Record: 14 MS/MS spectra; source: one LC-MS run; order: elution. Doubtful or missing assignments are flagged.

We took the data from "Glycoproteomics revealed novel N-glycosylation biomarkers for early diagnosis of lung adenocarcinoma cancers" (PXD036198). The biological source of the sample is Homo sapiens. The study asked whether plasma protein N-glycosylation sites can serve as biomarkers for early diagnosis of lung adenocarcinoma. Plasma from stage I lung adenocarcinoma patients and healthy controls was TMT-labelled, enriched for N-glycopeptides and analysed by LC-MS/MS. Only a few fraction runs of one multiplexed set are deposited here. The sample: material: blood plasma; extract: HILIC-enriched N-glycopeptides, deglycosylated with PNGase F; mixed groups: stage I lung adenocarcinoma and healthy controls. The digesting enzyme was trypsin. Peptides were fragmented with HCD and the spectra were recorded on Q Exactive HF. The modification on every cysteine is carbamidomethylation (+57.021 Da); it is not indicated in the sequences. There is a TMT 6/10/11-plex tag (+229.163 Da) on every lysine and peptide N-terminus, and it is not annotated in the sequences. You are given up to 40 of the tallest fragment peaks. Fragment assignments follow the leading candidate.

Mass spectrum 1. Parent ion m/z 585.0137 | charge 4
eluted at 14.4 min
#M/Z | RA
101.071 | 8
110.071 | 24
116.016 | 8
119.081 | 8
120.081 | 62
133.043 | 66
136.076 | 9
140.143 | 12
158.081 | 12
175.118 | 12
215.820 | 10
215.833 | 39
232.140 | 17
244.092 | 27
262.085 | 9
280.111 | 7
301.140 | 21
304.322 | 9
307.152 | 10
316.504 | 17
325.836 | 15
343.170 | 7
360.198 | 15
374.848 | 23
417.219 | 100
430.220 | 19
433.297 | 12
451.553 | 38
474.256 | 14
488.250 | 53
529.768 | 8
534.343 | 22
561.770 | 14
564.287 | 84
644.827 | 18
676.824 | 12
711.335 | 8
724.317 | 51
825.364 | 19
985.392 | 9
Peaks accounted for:
y1 +R 175.118
y2 +G 232.140
y3 +Q 360.198
y4 +G 417.219
y5 +F 564.287
y6 +C 724.317
y7 +T 825.364
y8 +C 985.392
b6++ 488.250
b6+++ 325.836
b7++ +M(ox) 561.770
b7+++ 374.848
y3-NH3 343.170
CT internal 262.085
immonium Q 101.071
immonium H 110.071
immonium F 120.081
immonium C(cam) 133.043
Peptide matches:
#1 RHEEGHM(ox)LN(deam)CTCFGQGR at M+2 (0.50)
#2 RHEEGHM(ox)LNCTCFGQGR at M+3 (0.40)
Deamidation and a 13C precursor both add about 1 Da.

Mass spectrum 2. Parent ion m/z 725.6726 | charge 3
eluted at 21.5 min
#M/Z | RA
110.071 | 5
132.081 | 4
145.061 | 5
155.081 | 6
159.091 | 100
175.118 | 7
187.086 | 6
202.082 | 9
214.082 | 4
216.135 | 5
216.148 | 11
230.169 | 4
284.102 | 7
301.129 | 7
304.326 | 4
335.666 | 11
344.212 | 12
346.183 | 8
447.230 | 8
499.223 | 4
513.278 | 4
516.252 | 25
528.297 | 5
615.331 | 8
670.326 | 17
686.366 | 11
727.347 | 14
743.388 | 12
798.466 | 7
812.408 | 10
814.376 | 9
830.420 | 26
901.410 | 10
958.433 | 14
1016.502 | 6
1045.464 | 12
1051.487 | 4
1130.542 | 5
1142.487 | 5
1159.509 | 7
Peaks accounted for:
y1 +R 175.118
y3 +GN 346.183
y4 +T 447.230
y5 +S(-h2o) 516.252
y7 +PG 670.326
y7++ 335.666
y8 +G 727.347
y9 +S 814.376
y10 +S 901.410
y11 +G 958.433
y12 +S 1045.464
y13 +N 1159.509
b1 +N 344.212
b3 +PS 528.297
b4 +S 615.331
b5 +A 686.366
b6 +G 743.388
b7 +S 830.420
b8 +W 1016.502
b9 +N 1130.542
y5-NH3 499.223
y13-NH3 1142.487
b7-H2O 812.408
GS internal 145.061
GP internal 155.081
NS internal 202.082
WN internal 301.129
immonium W 159.091
cleaved tag 230.169
Peptide matches:
#1 NPSSAGSWNSGSSGPGS(-h2o)TGNR (0.90)

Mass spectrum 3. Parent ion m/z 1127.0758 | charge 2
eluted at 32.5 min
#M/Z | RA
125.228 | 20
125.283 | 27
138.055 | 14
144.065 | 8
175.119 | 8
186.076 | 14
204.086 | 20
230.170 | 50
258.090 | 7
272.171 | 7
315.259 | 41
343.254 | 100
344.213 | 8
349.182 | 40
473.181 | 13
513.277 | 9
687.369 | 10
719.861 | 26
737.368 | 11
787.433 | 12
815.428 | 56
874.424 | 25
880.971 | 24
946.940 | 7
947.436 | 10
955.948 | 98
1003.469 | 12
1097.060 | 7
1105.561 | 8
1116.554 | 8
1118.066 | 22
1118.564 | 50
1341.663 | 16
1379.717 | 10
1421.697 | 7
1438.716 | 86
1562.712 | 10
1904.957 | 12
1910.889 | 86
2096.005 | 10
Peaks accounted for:
y1 +R 175.119
y3 +SS 349.182
b1 +I 343.254
b4 +PCS 687.369
b5 +Q 815.428
b10 1379.717
a1 315.259
a5 787.433
PCSQ internal 473.181
cleaved tag 230.170
Peptide matches:
#1 IPCSQPPQIEHGTIN(deam)SSR at M+2 (0.65)
#2 IPCSQPPQIEHGTINSSR at M+3 (0.20)
#3 none of these (0.15)
Deamidation and a 13C precursor both add about 1 Da.

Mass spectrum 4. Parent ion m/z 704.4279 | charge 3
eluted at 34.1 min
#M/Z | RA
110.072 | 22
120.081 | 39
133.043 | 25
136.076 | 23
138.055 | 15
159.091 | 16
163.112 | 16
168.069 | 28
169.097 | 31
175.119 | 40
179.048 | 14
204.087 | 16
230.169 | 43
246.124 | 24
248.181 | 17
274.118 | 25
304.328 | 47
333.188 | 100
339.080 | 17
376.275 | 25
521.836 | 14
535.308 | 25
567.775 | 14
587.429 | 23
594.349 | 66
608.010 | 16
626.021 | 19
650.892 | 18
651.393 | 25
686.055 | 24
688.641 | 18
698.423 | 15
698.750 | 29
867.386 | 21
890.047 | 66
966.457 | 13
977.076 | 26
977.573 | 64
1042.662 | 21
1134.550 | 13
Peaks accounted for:
y1 +R 175.119
y3 +GT 333.188
b1 +K 587.429
b5 1042.662
b5++ 521.836
immonium Y 136.076
cleaved tag 230.169
Peptide matches:
#1 KLINDYVKN(deam)GTR at M+2 (0.35)
#2 none of these (0.65)

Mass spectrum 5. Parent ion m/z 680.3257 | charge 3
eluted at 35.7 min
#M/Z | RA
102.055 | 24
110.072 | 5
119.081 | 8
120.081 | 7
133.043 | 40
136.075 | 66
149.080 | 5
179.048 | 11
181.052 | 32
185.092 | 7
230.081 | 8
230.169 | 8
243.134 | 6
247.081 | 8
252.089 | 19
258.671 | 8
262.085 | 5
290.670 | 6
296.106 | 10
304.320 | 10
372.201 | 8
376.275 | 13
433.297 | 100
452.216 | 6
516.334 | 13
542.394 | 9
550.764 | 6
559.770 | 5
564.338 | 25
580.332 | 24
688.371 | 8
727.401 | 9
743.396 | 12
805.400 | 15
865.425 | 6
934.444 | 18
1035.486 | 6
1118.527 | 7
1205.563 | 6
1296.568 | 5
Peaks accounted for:
y1 +K 376.275
y2 +G 433.297
y3 +M(ox) 580.332
y3++ 290.670
y4 +Y 743.396
y4++ 372.201
y5++ +C 452.216
b4 688.371
y3-CH4SO 516.334
y3-CH4SO++ 258.671
TC internal 262.085
immonium E 102.055
immonium C(cam) 133.043
immonium Y 136.075
cleaved tag 230.169
Peptide matches:
#1 ISEEN(deam)ETTCYM(ox)GK at M+2 (0.50)
#2 ISEENETTCYM(ox)GK at M+3 (0.40)
Deamidation and a 13C precursor both add about 1 Da.

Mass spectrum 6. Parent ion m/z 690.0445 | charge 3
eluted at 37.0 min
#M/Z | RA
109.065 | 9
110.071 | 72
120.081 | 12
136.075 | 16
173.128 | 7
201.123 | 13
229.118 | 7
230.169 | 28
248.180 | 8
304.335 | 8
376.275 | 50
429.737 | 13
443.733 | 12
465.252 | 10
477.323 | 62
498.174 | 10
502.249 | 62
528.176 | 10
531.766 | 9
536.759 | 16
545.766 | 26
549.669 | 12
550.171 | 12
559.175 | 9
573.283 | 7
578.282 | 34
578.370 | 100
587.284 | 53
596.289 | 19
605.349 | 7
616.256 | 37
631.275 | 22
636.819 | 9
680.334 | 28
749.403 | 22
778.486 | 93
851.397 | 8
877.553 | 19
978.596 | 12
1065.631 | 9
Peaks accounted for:
y1 +K 376.275
y2 +T 477.323
y3 +T 578.370
y5 +SL 778.486
y6 +V 877.553
y7 +T 978.596
y8 +S 1065.631
b3 +FVE 605.349
b5 +GS 749.403
b6++ +H 443.733
TV-CO internal 173.128
TV internal 201.123
VE internal 229.118
immonium H 110.071
immonium F 120.081
cleaved tag 230.169
Peptide matches:
#1 FVEGSHN(deam)STVSLTTK at M+2 (0.60)
#2 FVEGSHNSTVSLTTK at M+3 (0.30)
Deamidation and a 13C precursor both add about 1 Da.

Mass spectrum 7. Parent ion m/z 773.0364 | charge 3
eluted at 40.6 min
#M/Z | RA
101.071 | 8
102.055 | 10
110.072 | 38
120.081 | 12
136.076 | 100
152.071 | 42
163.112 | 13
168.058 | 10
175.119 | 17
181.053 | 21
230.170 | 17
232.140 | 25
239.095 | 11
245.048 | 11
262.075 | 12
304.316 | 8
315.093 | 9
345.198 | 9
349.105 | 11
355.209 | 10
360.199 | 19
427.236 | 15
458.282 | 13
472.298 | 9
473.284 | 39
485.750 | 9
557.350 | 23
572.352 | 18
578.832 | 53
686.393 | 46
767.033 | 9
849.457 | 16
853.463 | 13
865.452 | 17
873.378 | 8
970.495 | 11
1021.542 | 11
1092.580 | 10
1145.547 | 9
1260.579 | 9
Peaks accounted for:
y1 +R 175.119
y2 +G 232.140
y3 +Q 360.199
y4 +L 473.284
y5 +V 572.352
y6++ +H 355.209
y8 +GS 853.463
y8++ 427.236
b1 +D 345.198
b2 +I 458.282
b3 +V 557.350
b4 +E 686.393
b5 +Y 849.457
b13++ 873.378
precursor-H2O+++ 767.033
immonium Q 101.071
immonium E 102.055
immonium H 110.072
immonium Y 136.076
cleaved tag 230.170
Peptide matches:
#1 DIVEYYNDSNGSHVLQGR with a sodium ion in place of a proton (+21.982 Da) (unlocalised) (0.90)

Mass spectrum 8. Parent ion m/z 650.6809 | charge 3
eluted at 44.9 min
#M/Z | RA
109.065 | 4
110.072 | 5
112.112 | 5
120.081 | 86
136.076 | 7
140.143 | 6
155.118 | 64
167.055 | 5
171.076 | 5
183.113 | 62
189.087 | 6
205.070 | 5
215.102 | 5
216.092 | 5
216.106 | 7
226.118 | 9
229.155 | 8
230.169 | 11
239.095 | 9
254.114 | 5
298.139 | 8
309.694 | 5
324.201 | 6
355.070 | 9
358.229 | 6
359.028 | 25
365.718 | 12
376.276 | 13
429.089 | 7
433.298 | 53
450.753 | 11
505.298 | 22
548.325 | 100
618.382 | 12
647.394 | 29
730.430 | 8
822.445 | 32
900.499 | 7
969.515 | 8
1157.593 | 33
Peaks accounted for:
y1 +K 376.276
y2 +G 433.298
y3 +D 548.325
y4 +V 647.394
y4++ 324.201
b2 +GA 358.229
b3 +F 505.298
b4 +I 618.382
y5-H2O 730.430
y5-H2O++ 365.718
VD internal 215.102
immonium F 120.081
cleaved tag 230.169
Peptide matches:
#1 GAFISNFSM(ox)TVDGK at M+2 (0.90)
#2 GAFISN(deam)FSM(ox)TVDGK at M+1 (0.10)
Deamidation and a 13C precursor both add about 1 Da.

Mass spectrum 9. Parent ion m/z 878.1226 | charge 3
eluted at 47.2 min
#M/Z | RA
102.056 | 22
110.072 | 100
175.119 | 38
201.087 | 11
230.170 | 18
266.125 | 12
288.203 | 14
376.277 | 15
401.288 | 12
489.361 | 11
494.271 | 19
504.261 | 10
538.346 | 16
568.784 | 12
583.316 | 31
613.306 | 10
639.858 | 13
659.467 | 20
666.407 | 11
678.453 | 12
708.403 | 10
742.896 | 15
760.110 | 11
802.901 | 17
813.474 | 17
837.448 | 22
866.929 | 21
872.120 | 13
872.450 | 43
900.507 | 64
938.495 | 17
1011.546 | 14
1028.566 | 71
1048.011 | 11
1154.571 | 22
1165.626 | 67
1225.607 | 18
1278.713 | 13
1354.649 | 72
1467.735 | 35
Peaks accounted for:
y1 +R 175.119
y2 +L 288.203
y3 +L 401.288
y4 +H 538.346
y5 +Q 666.407
y6 +F 813.474
y7 +S 900.507
y8 +Q 1028.566
y9 +H 1165.626
y9++ 583.316
y10 +I 1278.713
y10++ 639.858
y8-NH3 1011.546
EA internal 201.087
HQ internal 266.125
immonium E 102.056
immonium H 110.072
cleaved tag 230.170
Peptide matches:
#1 FNLTETSEAEIHQSFQHLLR at M+3 (0.80)
#2 FN(deam)LTETSEAEIHQSFQHLLR at M+2 (0.20)
Deamidation and a 13C precursor both add about 1 Da.

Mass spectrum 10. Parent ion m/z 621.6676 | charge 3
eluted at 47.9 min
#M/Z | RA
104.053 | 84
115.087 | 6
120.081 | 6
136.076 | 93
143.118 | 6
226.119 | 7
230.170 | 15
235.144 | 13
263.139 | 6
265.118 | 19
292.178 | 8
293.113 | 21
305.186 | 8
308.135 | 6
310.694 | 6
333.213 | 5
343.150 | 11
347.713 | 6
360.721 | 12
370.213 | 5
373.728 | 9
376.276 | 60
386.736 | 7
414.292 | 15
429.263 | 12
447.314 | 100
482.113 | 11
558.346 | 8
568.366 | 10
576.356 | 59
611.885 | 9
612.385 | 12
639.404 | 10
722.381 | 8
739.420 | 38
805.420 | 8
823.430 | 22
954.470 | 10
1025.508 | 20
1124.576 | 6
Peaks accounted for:
y1 +K 376.276
y2 +A 447.314
y3 +E 576.356
y4 +Y 739.420
y4++ 370.213
y3-H2O 558.346
VY-CO internal 235.144
VY internal 263.139
YE-CO internal 265.118
YE internal 293.113
immonium M 104.053
immonium F 120.081
immonium Y 136.076
cleaved tag 230.170
Peptide matches:
#1 FLN(deam)DTMAVYEAK at M+2 (0.30)
#2 FLNDTMAVYEAK at M+3 (0.15)
#3 none of these (0.55)
Deamidation and a 13C precursor both add about 1 Da.

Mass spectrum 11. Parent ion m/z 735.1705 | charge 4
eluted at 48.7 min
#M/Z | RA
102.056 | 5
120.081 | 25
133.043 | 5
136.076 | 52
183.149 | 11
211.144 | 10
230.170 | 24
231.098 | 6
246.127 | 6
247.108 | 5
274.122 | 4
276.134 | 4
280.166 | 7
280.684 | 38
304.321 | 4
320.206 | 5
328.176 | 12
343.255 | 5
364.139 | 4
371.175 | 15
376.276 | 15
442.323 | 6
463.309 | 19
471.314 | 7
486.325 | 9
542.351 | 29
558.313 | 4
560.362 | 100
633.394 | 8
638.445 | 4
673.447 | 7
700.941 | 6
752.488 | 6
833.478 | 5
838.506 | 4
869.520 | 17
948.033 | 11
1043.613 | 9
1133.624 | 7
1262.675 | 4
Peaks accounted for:
y1 +K 376.276
y2 +S 463.309
y3 +P 560.362
y3++ 280.684
y4 +L 673.447
y5 +C 833.478
y7 +PI 1043.613
y8++ +K 700.941
y10++ +FQ 838.506
b1 +L 343.255
b2 +Q 471.314
b3 +A 542.351
b5 +PL 752.488
PL-CO internal 183.149
PL internal 211.144
TE internal 231.098
IC-CO internal 246.127
IC internal 274.122
FQ internal 276.134
PIC internal 371.175
QK internal 486.325
FQK internal 633.394
immonium E 102.056
immonium F 120.081
immonium C(cam) 133.043
immonium Y 136.076
cleaved tag 230.170
Peptide matches:
#1 LQAPLNYTEFQKPICLPSK at M+3 (0.65)
#2 LQAPLN(deam)YTEFQKPICLPSK at M+2 (0.30)
Deamidation and a 13C precursor both add about 1 Da.

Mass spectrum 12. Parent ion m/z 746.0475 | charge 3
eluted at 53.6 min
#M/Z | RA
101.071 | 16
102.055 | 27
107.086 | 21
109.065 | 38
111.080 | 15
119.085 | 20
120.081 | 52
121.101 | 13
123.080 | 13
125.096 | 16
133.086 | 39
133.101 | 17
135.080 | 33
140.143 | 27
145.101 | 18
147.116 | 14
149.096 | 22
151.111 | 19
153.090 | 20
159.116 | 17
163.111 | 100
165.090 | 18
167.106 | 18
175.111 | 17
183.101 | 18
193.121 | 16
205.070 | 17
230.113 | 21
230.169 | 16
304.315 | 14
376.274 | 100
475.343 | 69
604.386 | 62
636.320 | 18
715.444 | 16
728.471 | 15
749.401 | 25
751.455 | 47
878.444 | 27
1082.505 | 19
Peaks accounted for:
y1 +K 376.274
y2 +V 475.343
y3 +E 604.386
y4 +F 751.455
b4 636.320
b5 +L 749.401
b6 +E 878.444
immonium Q 101.071
immonium E 102.055
immonium F 120.081
cleaved tag 230.169
Peptide matches:
#1 FSDGLESN(deam)SSTQFEVK at M+2 (0.50)
#2 FSDGLESNSSTQFEVK at M+3 (0.30)
#3 FSDGLESNSSTQ(deam)FEVK at M+2 (0.10)
Deamidation and a 13C precursor both add about 1 Da.

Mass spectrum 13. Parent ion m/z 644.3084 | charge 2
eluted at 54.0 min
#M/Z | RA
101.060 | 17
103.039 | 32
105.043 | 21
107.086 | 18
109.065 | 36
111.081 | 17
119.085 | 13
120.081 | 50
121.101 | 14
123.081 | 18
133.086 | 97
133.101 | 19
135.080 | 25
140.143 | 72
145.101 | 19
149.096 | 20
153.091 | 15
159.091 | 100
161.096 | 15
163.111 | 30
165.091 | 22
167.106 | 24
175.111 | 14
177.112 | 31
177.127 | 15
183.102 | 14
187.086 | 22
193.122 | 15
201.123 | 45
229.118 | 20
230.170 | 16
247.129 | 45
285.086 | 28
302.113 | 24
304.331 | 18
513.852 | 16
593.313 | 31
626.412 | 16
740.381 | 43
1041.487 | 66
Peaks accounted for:
y2 +LD 247.129
b3 +FSE 593.313
b4 +F 740.381
b6 +WD 1041.487
y2-H2O 229.118
immonium F 120.081
immonium W 159.091
cleaved tag 230.170
Peptide matches:
#1 FSEFWDLD (0.35)
#2 none of these (0.65)

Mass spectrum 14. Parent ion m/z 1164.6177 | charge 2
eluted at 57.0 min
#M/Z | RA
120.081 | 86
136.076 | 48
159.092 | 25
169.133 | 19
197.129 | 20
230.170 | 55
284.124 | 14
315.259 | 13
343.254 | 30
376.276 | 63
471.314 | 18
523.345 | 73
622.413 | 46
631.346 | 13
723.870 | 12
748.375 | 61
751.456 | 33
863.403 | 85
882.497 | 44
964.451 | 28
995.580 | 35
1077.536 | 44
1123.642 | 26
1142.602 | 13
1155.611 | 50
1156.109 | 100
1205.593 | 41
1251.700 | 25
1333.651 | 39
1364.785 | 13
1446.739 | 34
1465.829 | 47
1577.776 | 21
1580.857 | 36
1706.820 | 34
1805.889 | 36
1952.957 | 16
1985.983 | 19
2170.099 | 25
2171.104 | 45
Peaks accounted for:
y1 +K 376.276
y2 +F 523.345
y3 +V 622.413
y4 +E 751.456
y5 +M 882.497
y6 +L 995.580
y7 +Q 1123.642
y8 +Q 1251.700
y9 +L 1364.785
y10 +T 1465.829
y11 +D 1580.857
b1 +L 343.254
b3 +GA 471.314
b4 +C 631.346
a1 315.259
immonium F 120.081
cleaved tag 230.170
Peptide matches:
#1 LGACNDTLQQLMEVFK at M+3 (0.60)
#2 LGACN(deam)DTLQQLMEVFK at M+2 (0.40)
Deamidation and a 13C precursor both add about 1 Da.